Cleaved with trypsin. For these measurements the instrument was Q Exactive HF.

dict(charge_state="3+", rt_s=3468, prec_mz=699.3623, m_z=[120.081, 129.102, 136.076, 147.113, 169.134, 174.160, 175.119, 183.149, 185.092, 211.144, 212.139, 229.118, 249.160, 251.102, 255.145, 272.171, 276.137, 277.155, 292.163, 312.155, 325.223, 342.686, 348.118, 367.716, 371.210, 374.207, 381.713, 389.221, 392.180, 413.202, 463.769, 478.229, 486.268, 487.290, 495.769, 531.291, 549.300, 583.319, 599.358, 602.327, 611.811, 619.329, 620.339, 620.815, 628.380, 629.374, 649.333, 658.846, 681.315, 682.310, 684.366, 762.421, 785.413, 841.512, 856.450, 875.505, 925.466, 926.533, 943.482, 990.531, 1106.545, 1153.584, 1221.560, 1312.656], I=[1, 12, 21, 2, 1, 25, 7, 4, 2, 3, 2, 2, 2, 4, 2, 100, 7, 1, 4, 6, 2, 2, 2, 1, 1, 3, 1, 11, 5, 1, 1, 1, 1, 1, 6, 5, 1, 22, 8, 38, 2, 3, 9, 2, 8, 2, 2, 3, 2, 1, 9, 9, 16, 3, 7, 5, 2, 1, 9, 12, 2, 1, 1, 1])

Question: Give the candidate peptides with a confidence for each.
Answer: M(+15.99)KLPIYLDYSATTPVDPR
Confidence in the match: confident

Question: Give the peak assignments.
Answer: 175.12 y1 +R, 272.17 y2 +P, 583.32 y5 +PVD, 292.16 y5^2, 684.37 y6 +T, 342.69 y6^2, 785.41 y7 +T, 856.45 y8 +A, 943.48 y9 +S, 1106.55 y10 +Y, 276.14 b2 +M(+15.99)K, 389.22 b3 +L, 486.27 b4 +P, 599.36 b5 +I, 762.42 b6 +Y, 381.71 b6^2, 875.51 b7 +L, 990.53 b8 +D, 495.77 b8^2, 1153.58 b9 +Y, 620.82 b10^2 +S, 255.15 y2-NH3, 925.47 y9-H2O, 212.14 b2-CH4SO, 325.22 b3-CH4SO, 371.21 b3-H2O, 926.53 b8-CH4SO, 611.81 b10-H2O^2, 183.15 int(LP-CO), 211.14 int(LP), 229.12 int(LD), 249.16 int(IY-CO), 251.10 int(YS), 277.16 int(IY), 312.16 int(PVD), 374.21 int(PIY), 392.18 int(YLD), 413.20 int(TPVD), 487.29 int(LPIY), 136.08 imm Y

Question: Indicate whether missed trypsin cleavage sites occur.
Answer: 1, C-terminal to K2.

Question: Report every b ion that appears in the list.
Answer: b2, b3, b4, b5, b6, b7, b8, b9 and b10.